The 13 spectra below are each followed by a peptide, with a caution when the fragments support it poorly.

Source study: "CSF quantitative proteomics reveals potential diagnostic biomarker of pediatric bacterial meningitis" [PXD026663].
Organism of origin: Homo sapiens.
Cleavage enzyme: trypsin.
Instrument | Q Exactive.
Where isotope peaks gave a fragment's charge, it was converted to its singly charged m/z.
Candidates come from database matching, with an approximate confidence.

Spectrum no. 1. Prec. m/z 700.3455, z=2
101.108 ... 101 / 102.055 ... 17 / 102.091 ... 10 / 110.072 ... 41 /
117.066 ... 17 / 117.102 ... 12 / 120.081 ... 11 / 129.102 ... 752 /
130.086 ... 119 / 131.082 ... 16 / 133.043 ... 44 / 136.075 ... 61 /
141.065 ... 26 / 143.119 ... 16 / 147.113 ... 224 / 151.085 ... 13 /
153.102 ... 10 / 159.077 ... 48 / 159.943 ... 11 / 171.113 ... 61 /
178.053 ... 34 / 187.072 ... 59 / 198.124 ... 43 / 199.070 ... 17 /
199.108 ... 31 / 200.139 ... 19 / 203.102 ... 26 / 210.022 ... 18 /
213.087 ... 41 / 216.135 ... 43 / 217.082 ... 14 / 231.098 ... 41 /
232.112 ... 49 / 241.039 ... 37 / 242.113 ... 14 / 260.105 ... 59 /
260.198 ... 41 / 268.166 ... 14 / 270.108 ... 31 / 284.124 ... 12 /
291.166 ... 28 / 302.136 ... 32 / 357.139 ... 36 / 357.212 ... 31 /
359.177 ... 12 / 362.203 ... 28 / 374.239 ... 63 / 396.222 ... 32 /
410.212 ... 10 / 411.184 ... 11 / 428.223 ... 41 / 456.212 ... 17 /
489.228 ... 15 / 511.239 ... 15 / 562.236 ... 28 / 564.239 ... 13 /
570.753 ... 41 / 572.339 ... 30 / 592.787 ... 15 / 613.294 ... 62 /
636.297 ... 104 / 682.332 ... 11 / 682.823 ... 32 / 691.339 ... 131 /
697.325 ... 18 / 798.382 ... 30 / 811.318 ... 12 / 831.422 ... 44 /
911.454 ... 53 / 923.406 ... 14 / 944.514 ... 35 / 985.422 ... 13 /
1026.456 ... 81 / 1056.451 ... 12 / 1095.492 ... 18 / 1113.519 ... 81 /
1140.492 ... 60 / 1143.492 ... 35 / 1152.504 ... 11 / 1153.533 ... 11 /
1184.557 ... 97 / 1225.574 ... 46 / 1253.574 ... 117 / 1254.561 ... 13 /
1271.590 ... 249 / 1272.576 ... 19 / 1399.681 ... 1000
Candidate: KSASDLTWDNLK, carrying a sodium ion in place of a proton (+21.982 Da) at an undetermined site
Reliability: 90%
Peak labels: {"101.108": "a1", "129.102": "y1-H2O", "130.086": "y1-NH3", "147.113": "y1", "198.124": "b2-H2O", "199.108": "b2-NH3", "216.135": "b2", "260.198": "y2", "357.212": "y3-NH3", "374.239": "y3", "489.228": "b5", "511.239": "y4", "562.236": "b10-NH3 2+", "570.753": "b10 2+", "592.787": "y10 2+", "636.297": "y11 2+", "691.339": "precursor-H2O 2+", "697.325": "y5", "798.382": "y6", "911.454": "y7", "1026.456": "b9", "1095.492": "y9-H2O", "1113.519": "y9", "1140.492": "b10", "1184.557": "y10", "1225.574": "a11", "1253.574": "b11", "1254.561": "y11-NH3", "1271.590": "y11", "1399.681": "precursor"}

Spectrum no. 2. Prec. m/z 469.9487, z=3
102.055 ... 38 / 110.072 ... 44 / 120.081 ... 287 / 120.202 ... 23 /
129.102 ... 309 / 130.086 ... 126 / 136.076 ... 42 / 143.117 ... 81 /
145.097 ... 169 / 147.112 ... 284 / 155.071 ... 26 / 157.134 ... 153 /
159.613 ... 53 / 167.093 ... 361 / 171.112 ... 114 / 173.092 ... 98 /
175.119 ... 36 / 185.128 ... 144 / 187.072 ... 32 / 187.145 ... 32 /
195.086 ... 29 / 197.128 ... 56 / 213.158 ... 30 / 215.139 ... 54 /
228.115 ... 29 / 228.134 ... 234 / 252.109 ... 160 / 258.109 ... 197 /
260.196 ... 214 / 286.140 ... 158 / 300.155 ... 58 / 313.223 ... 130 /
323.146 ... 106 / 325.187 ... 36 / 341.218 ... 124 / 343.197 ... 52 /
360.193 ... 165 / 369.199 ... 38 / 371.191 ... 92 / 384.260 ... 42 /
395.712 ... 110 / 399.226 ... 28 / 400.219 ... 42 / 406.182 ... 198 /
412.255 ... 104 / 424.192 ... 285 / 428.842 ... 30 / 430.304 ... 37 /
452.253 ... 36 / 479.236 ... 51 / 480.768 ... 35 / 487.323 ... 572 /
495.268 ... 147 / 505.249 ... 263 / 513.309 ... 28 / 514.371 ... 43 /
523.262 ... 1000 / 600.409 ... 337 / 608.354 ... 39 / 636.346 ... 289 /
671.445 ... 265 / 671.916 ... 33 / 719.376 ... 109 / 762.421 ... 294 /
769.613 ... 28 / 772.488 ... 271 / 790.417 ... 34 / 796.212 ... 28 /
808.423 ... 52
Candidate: H(cam)GATVLTALGGILK
Reliability: 45%
Runners-up: (cam)-HGATVLTALGGILK - 45%
Peak labels for the leading candidate: {"110.072": "immonium H", "129.102": "y1-H2O", "130.086": "y1-NH3", "143.117": "int LG-CO", "145.097": "int AT-CO", "147.112": "y1", "157.134": "int AL-CO", "167.093": "a1", "171.112": "int LG", "173.092": "int AT", "185.128": "int AL", "187.145": "y3 2+", "197.128": "int LT-H2O", "213.158": "int VL", "215.139": "int LT", "228.134": "int LGG", "252.109": "b2", "260.196": "y2", "323.146": "b3", "341.218": "int LGGI", "343.197": "int TALG", "360.193": "b7-H2O 2+", "369.199": "b7 2+", "395.712": "b8-H2O 2+", "406.182": "b4-H2O", "424.192": "b4", "430.304": "y4", "452.253": "b9-H2O 2+", "480.768": "b10-H2O 2+", "487.323": "y5", "495.268": "a5", "505.249": "b5-H2O", "523.262": "b5", "600.409": "y6", "608.354": "a6", "636.346": "b6", "671.445": "y7", "719.376": "b7-H2O", "772.488": "y8", "790.417": "b8-H2O", "808.423": "b8"}

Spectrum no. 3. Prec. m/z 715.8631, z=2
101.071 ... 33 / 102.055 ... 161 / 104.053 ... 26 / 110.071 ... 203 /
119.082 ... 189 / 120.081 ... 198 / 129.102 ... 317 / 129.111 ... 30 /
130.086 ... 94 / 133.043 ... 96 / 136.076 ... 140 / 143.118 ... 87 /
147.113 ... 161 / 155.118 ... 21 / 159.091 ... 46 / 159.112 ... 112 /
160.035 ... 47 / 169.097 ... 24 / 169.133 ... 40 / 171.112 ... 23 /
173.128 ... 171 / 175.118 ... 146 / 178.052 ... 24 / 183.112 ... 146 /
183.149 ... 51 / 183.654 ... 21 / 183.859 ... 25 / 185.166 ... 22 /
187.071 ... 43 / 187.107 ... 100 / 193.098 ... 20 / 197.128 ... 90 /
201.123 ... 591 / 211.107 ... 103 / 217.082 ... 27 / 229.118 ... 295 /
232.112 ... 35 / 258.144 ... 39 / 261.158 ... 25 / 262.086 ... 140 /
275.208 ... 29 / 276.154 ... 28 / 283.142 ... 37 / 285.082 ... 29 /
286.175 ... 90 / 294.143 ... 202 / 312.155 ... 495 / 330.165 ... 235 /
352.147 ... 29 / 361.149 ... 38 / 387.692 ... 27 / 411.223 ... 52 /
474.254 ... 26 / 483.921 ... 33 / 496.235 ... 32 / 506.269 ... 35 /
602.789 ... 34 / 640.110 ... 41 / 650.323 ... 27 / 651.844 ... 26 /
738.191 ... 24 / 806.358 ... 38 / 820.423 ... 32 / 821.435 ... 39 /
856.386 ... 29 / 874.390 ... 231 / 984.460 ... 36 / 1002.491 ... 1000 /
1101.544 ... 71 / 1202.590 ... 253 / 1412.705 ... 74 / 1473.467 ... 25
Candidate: EVTVPVFYPTEK, carrying a sodium ion in place of a proton (+21.982 Da) at an undetermined site
Reliability: 90%
Peak labels: {"102.055": "a1", "120.081": "immonium F", "129.102": "y1-H2O", "130.086": "y1-NH3", "136.076": "immonium Y", "147.113": "y1", "169.133": "int VP-CO", "197.128": "int VP", "201.123": "a2", "211.107": "b2-H2O", "229.118": "b2", "312.155": "b3-H2O", "330.165": "b3", "411.223": "b4-H2O", "496.235": "y4", "806.358": "y6", "1002.491": "y8", "1101.544": "y9", "1202.590": "y10"}

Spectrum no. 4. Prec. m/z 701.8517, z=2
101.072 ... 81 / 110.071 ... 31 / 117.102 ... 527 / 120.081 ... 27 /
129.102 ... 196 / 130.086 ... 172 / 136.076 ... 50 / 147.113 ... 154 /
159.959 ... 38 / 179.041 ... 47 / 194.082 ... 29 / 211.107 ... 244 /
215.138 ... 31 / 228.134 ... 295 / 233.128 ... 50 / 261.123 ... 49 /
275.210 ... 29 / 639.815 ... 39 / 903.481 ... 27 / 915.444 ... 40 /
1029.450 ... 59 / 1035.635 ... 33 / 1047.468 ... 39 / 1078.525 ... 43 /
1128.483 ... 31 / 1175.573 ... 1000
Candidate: VQPYLDDFQKK, carrying a sodium ion in place of a proton (+21.982 Da) at an undetermined site
Reliability: 90%
Peak labels: {"101.072": "immonium Q", "120.081": "immonium F", "129.102": "y1-H2O", "130.086": "y1-NH3", "136.076": "immonium Y", "147.113": "y1", "211.107": "b2-NH3", "228.134": "b2", "233.128": "int PY-CO", "261.123": "int PY", "275.210": "y2", "915.444": "y7", "1078.525": "y8", "1128.483": "b9", "1175.573": "y9"}

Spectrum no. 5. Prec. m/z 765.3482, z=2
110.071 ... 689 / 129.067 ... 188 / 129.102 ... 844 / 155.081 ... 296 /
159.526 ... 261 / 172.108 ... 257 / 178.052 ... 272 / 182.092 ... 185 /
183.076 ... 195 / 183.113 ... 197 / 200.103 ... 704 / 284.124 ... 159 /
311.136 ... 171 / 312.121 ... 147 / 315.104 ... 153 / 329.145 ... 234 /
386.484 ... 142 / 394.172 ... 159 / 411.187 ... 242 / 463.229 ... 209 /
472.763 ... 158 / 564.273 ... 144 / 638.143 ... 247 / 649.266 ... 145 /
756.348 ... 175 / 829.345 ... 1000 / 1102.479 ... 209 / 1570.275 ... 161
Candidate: QAEVSSVPDHLTSC(cam)
Reliability: 90%
PTMs: carbamidomethylation on C14
Chemical formula: C62H100N18O25S
Bonds covered: 4 of 13
Peak labels: {"110.071": "immonium H", "172.108": "a2", "182.092": "b2-H2O", "183.076": "b2-NH3", "200.103": "b2", "311.136": "b3-H2O", "312.121": "b3-NH3", "329.145": "b3", "411.187": "b4-NH3", "463.229": "int PDHL", "756.348": "precursor-H2O 2+", "829.345": "y7", "1102.479": "y10"}

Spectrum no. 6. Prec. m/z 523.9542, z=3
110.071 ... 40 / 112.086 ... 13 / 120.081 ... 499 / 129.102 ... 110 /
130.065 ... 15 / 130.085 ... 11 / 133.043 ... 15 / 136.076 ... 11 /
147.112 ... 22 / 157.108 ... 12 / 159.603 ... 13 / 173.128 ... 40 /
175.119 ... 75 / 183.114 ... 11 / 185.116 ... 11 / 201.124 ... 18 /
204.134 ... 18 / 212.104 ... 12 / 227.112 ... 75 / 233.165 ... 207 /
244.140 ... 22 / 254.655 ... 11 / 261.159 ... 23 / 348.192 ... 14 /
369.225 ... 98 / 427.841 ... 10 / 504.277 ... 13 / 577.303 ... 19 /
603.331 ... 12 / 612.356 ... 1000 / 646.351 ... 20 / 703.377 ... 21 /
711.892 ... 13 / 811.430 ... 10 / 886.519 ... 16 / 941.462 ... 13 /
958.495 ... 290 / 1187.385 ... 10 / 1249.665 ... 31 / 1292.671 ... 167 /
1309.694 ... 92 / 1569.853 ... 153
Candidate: FLSIERPDSRPPR
Reliability: 99%
PTMs: none
Chemical formula: C69H112N22O20
Bonds covered: 6 of 12
Peak labels: {"112.086": "immonium R-NH3", "120.081": "immonium F", "157.108": "y1-H2O", "173.128": "int LS-CO", "175.119": "y1", "183.114": "int LS-H2O", "185.116": "y3 2+", "201.124": "int LS", "233.165": "a2", "244.140": "int SR", "254.655": "y4-NH3 2+", "261.159": "b2", "348.192": "b3", "369.225": "y3", "612.356": "y5", "646.351": "y11-H2O 2+", "703.377": "y12-NH3 2+", "711.892": "y12 2+", "941.462": "b8-NH3", "958.495": "b8", "1292.671": "y11-NH3", "1309.694": "y11", "1569.853": "precursor"}

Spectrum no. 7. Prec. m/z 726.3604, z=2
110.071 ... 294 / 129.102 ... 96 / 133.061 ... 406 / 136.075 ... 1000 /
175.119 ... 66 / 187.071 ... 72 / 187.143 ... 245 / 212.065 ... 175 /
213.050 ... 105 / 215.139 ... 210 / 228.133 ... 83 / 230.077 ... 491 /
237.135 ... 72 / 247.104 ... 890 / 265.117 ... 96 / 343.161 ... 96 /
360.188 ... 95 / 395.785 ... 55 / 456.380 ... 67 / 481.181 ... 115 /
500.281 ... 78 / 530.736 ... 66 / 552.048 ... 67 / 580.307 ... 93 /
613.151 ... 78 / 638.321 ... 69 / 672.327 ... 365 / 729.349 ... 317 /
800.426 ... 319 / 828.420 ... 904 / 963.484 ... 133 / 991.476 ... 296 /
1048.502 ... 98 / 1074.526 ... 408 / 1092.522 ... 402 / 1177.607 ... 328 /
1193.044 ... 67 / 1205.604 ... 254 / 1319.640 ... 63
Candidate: LRTEGDGVYTLNN
Reliability: 99%
PTMs: none
Chemical formula: C61H98N18O23
Bonds covered: 8 of 12
Peak labels: {"133.061": "y1", "136.075": "immonium Y", "187.071": "int EG", "187.143": "int TL-CO", "215.139": "int TL", "228.133": "int LN", "230.077": "y2-NH3", "247.104": "y2", "265.117": "int YT", "343.161": "y3-NH3", "360.188": "y3", "500.281": "b4", "672.327": "b6", "729.349": "b7", "800.426": "a8", "828.420": "b8", "963.484": "a9", "991.476": "b9", "1074.526": "b10-H2O", "1092.522": "b10", "1205.604": "b11", "1319.640": "b12"}

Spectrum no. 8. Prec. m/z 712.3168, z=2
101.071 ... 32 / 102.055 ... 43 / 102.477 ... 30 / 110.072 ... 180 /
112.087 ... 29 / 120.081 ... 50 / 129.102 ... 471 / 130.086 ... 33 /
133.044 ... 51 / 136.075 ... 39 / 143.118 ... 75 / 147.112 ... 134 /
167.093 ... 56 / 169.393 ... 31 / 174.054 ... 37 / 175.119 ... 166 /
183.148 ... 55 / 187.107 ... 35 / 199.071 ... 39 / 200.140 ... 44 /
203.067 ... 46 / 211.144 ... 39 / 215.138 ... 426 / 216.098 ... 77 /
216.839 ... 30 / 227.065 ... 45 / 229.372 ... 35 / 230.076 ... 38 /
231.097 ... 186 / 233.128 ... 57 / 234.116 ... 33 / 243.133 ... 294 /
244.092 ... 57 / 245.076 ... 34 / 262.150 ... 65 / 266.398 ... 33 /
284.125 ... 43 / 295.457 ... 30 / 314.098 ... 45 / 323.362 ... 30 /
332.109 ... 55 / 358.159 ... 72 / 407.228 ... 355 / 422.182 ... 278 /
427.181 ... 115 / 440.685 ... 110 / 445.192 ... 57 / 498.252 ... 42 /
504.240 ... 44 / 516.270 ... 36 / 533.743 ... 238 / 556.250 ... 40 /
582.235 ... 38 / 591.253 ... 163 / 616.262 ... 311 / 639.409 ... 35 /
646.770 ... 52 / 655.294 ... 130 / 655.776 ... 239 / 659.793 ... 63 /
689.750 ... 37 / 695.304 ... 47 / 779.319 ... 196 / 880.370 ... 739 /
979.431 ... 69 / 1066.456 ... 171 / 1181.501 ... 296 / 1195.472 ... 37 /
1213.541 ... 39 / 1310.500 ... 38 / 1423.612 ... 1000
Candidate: LEDSVTYH(cam)C(cam)SR
Reliability: 75%
Peak labels: {"102.055": "immonium E", "110.072": "immonium H", "112.087": "immonium R-NH3", "133.044": "immonium C(cam)", "136.075": "immonium Y", "175.119": "y1", "187.107": "int SV", "203.067": "int DS", "215.138": "a2", "227.065": "int ED-H2O", "243.133": "b2", "245.076": "int ED", "262.150": "y2", "314.098": "int EDS-H2O", "332.109": "int EDS", "358.159": "b3", "422.182": "y3", "427.181": "b4-H2O", "440.685": "y6 2+", "445.192": "b4", "533.743": "y8 2+", "591.253": "y9 2+", "616.262": "y4", "646.770": "y10-H2O 2+", "655.776": "y10 2+", "779.319": "y5", "880.370": "y6", "979.431": "y7", "1066.456": "y8", "1181.501": "y9"}

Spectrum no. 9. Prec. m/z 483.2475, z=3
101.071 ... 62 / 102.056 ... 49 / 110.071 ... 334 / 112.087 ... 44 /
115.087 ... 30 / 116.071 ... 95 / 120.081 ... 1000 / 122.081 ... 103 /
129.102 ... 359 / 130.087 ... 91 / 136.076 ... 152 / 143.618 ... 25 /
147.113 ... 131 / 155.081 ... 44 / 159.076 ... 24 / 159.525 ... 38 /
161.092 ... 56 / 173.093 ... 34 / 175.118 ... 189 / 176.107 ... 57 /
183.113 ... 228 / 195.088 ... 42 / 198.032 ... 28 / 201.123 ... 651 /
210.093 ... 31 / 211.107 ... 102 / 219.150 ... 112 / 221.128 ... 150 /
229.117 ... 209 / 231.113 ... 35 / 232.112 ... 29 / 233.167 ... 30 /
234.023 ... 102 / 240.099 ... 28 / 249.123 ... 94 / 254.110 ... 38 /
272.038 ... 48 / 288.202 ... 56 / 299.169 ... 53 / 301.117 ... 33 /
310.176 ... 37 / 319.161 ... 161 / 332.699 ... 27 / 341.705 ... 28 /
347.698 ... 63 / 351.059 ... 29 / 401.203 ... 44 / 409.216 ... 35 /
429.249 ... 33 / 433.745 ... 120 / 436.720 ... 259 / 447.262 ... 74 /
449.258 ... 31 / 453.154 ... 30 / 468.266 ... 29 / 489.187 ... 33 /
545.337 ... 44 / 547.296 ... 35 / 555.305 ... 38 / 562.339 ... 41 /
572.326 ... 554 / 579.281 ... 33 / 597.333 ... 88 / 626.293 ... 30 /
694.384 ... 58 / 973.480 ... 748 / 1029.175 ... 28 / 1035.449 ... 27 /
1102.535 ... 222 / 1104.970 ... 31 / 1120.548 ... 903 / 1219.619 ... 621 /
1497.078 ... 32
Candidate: EVVFTANDSGPRR
Reliability: 99%
PTMs: none
Chemical formula: C61H98N20O21
Bonds covered: 7 of 12
Peak labels: {"102.056": "a1", "112.087": "immonium R-NH3", "120.081": "immonium F", "155.081": "int GP", "173.093": "int TA", "175.118": "y1", "201.123": "a2", "211.107": "b2-H2O", "221.128": "int FT-CO", "229.117": "b2", "231.113": "int FT-H2O", "249.123": "int FT", "301.117": "int AND", "310.176": "b3-H2O", "401.203": "y7 2+", "436.720": "y8 2+", "447.262": "int VVFT", "468.266": "y4-NH3", "555.305": "y5-NH3", "572.326": "y5", "973.480": "y9", "1102.535": "y10-H2O", "1120.548": "y10", "1219.619": "y11"}

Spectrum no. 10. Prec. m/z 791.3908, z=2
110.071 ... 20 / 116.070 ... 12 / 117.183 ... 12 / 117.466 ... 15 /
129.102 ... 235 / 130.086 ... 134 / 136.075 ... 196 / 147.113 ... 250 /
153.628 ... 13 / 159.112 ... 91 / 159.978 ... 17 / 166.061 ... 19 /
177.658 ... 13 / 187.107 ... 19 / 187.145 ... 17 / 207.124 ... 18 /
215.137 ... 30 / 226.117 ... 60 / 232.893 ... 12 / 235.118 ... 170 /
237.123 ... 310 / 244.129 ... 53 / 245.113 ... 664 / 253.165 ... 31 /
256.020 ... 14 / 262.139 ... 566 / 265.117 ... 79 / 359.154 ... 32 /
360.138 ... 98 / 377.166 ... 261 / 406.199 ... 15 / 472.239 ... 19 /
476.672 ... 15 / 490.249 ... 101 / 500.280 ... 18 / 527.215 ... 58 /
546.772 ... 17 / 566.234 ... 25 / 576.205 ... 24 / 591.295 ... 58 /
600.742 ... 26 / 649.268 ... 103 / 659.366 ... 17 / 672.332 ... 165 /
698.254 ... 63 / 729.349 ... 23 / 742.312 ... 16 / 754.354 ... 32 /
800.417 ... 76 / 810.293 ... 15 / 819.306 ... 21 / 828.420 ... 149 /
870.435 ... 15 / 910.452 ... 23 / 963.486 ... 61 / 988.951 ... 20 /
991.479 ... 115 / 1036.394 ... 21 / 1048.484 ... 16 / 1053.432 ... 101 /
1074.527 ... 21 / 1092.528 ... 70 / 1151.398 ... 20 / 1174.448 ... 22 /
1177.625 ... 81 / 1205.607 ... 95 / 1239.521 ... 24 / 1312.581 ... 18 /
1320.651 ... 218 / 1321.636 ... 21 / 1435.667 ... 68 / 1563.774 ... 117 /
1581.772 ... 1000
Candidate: LRTEGDGVYTLN(deam)DK
Reliability: 99%
PTMs: deamidation on N12
Chemical formula: C67H108N18O26
Bonds covered: 10 of 13
Peak labels: {"129.102": "y1-H2O", "130.086": "y1-NH3", "136.075": "immonium Y", "147.113": "y1", "187.145": "int TL-CO", "215.137": "int TL", "237.123": "int YT-CO", "244.129": "y2-H2O", "245.113": "y2-NH3", "253.165": "b2-NH3", "262.139": "y2", "265.117": "int YT", "359.154": "y3-H2O", "360.138": "y3-NH3", "377.166": "y3", "406.199": "b8-NH3 2+", "472.239": "y4-H2O", "490.249": "y4", "500.280": "b4", "546.772": "b10 2+", "591.295": "y5", "672.332": "b6", "729.349": "b7", "754.354": "y6", "828.420": "b8", "910.452": "y8", "963.486": "a9", "991.479": "b9", "1074.527": "b10-H2O", "1092.528": "b10", "1177.625": "a11", "1205.607": "b11", "1312.581": "y12", "1320.651": "b12", "1435.667": "b13", "1581.772": "precursor"}

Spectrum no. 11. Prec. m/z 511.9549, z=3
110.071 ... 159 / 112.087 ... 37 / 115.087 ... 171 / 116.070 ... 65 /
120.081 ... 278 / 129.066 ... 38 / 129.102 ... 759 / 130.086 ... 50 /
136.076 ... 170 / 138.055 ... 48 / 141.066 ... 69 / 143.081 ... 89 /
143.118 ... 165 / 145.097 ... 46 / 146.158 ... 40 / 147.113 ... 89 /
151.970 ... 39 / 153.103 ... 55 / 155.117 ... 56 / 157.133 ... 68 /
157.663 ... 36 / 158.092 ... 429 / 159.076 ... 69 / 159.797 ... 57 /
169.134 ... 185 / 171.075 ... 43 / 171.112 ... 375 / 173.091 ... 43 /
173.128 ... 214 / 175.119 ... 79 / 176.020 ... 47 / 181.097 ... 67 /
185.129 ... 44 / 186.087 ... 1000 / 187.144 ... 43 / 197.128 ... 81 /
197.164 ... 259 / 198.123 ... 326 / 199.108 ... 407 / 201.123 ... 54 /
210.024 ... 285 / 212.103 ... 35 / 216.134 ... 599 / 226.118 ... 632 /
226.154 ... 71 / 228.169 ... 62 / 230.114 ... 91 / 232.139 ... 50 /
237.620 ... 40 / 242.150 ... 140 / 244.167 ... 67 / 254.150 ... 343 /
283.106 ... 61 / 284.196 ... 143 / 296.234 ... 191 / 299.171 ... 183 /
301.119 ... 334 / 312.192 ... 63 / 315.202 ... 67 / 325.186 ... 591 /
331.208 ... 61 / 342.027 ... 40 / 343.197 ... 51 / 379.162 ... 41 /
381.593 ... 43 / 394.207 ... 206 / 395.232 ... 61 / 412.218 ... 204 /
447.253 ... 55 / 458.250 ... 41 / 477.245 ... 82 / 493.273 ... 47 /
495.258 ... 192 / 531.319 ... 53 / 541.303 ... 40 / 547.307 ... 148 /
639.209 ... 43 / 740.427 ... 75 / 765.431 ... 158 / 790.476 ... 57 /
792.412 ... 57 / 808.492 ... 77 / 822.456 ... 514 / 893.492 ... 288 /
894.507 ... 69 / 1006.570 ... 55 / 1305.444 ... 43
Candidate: (cam)-AGLAASLAGPHSIVGR
Reliability: 80%
Peak labels: {"110.071": "immonium H", "112.087": "immonium R-NH3", "129.066": "b1", "158.092": "a2", "175.119": "y1", "186.087": "b2", "212.103": "int AAS-H2O", "226.118": "int AGP", "230.114": "int AAS", "232.139": "y2", "242.150": "int GLA", "299.171": "b3", "331.208": "y3", "343.197": "int LAAS", "447.253": "y9 2+", "531.319": "y5", "547.307": "y11 2+", "765.431": "y7", "822.456": "y8", "893.492": "y9", "1006.570": "y10"}

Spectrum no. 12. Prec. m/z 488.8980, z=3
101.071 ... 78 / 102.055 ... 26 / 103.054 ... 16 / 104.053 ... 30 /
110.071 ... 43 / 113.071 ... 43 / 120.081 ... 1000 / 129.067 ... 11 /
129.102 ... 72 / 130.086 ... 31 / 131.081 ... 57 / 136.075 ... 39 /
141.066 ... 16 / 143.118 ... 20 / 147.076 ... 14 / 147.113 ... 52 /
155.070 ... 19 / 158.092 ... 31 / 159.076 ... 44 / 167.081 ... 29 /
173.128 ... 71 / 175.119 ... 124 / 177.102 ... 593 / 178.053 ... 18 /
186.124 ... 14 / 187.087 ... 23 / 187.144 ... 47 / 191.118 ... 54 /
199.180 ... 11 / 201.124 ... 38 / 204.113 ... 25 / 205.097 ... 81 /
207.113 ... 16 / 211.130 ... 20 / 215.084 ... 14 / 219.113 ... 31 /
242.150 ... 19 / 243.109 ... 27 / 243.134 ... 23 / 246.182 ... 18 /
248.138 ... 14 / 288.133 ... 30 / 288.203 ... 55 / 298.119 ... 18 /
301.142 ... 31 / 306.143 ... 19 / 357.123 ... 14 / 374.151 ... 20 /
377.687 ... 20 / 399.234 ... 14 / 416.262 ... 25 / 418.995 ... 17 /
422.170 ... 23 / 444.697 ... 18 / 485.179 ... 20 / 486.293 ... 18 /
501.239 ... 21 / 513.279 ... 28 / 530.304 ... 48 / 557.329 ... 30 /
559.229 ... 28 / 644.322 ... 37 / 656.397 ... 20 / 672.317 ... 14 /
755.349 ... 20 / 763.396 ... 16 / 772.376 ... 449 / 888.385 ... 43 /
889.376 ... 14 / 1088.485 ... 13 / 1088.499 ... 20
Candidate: TFSQLSELHC(cam)DK
Reliability: 85%
PTMs: carbamidomethylation on C10
Chemical formula: C62H97N17O22S
Bonds covered: 6 of 11
Peak labels: {"101.071": "immonium Q", "102.055": "immonium E", "110.071": "immonium H", "120.081": "immonium F", "129.102": "y1-H2O", "130.086": "y1-NH3", "147.113": "y1", "422.170": "y3", "444.697": "y7 2+", "501.239": "y8 2+", "559.229": "y4", "672.317": "y5", "888.385": "y7"}

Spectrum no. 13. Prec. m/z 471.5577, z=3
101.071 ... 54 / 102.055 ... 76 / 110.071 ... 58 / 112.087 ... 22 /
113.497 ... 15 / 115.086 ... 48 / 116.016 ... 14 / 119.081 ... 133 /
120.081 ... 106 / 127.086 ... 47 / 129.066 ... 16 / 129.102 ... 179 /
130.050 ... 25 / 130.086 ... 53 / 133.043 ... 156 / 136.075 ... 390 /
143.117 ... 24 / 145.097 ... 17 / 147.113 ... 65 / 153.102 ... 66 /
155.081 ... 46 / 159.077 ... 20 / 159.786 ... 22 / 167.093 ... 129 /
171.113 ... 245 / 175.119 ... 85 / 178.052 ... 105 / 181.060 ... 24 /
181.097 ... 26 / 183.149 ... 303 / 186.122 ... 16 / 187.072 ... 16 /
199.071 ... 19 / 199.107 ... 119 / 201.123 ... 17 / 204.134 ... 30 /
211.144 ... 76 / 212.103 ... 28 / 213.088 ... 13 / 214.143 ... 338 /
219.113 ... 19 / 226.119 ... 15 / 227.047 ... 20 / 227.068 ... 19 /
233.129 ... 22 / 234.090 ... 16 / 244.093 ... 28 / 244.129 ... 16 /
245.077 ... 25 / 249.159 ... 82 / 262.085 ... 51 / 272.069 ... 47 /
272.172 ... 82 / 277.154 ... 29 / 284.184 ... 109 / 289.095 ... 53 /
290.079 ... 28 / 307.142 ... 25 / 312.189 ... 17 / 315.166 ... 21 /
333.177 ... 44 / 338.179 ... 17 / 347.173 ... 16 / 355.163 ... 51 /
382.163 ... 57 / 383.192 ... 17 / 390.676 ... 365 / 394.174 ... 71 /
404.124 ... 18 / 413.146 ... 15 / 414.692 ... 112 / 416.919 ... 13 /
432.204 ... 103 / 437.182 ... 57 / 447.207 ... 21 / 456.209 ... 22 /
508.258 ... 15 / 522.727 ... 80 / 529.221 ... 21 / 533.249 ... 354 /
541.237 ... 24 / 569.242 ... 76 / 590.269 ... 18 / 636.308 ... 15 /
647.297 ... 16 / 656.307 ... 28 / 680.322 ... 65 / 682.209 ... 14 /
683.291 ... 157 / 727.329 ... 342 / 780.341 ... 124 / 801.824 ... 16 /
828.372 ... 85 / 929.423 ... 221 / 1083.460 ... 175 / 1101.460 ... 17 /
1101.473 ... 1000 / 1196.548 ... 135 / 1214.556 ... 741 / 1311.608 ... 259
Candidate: TPLGDTTH(cam)TC(cam)PR
Reliability: 75%
Peak labels: {"110.071": "immonium H", "112.087": "immonium R-NH3", "133.043": "immonium C(cam)", "171.113": "a2", "175.119": "y1", "181.097": "b2-H2O", "183.149": "int PL-CO", "199.107": "b2", "211.144": "int PL", "234.090": "int TC(cam)-CO", "262.085": "int TC(cam)", "272.172": "y2", "312.189": "b3", "355.163": "y5-H2O 2+", "383.192": "int PLGD", "414.692": "y6 2+", "432.204": "y3", "456.209": "y7-H2O 2+", "522.727": "y8 2+", "533.249": "y4", "647.297": "y11-H2O 2+", "656.307": "y11 2+", "727.329": "y5", "828.372": "y6", "929.423": "y7", "1083.460": "y9-H2O", "1101.473": "y9", "1196.548": "y10-H2O", "1214.556": "y10", "1311.608": "y11"}